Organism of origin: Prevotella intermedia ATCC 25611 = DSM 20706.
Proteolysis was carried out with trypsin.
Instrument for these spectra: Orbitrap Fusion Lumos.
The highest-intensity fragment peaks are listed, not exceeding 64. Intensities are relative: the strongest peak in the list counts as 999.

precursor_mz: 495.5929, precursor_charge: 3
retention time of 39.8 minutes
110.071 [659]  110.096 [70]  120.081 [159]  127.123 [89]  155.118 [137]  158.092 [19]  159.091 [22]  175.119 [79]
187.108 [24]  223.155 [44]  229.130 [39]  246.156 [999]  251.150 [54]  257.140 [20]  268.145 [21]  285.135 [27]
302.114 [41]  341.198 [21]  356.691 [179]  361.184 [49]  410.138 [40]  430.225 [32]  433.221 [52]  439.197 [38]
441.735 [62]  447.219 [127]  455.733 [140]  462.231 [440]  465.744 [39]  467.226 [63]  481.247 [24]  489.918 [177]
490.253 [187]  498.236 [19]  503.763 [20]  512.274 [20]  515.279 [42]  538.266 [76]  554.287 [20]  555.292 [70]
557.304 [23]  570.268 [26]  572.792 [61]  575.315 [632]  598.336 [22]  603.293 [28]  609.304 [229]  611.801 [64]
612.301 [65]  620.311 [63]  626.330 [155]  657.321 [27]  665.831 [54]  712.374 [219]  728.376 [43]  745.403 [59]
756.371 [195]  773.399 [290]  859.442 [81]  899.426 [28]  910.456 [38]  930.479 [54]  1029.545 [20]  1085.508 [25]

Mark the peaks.
110.071 is imm. H; 120.081 is imm. F; 127.123 is a1; 155.118 is b1; 158.092 is y1-NH3; 159.091 is imm. W; 175.119 is y1; 223.155 is internal HI-CO; 229.130 is y2-NH3; 246.156 is y2; 251.150 is internal HI; 257.140 is internal FH-CO; 285.135 is internal FH; 302.114 is internal WD; 341.198 is b2; 356.691 is y6++; 361.184 is y3; 430.225 is y7++; 439.197 is b3-NH3; 447.219 is b7-NH3++; 455.733 is b7++; 462.231 is y4; 465.744 is y8++; 467.226 is internal HITD; 489.918 is precursor-NH3+++; 490.253 is precursor-NH3+++ iso1; 503.763 is b8-NH3++; 512.274 is b8++; 515.279 is y9++; 538.266 is b4-NH3; 554.287 is b9-NH3++; 555.292 is b4; 557.304 is y5-H2O; 572.792 is y10++; 575.315 is y5; 598.336 is a5; 609.304 is b5-NH3; 611.801 is b10-NH3++; 612.301 is b10-NH3++ iso1; 620.311 is b10++; 626.330 is b5; 657.321 is y11-NH3++; 665.831 is y11++; 712.374 is y6; 745.403 is a6; 756.371 is b6-NH3; 773.399 is b6; 859.442 is y7; 910.456 is b7; 930.479 is y8; 1029.545 is y9

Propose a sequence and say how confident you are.
[Delta:H(2)C(2)]-KWDVAFHITDAR
How sure: very likely, 90%
Other contenders: nothing close